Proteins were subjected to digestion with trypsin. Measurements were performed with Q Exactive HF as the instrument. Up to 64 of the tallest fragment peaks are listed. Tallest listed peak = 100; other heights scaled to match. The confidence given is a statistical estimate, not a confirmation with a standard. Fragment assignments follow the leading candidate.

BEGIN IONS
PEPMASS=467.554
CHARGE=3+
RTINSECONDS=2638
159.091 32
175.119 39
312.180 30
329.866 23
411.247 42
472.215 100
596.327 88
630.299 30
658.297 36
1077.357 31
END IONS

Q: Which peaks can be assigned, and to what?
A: 175.119 = y1, 312.180 = y2, 411.247 = y3, 596.327 = y5, 472.215 = b4, 658.297 = b5, 630.299 = a5, 159.091 = immonium W

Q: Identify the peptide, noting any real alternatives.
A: RDAEWM[+15.9949]GQVHR - confident

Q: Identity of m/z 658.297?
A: What appears at m/z 658.297 is b5, namely the first 5 residues (RDAEW), charge 1+.

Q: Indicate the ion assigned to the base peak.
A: m/z 472.215 is identified as b4, representing the first 4 residues (RDAE), charge 1+.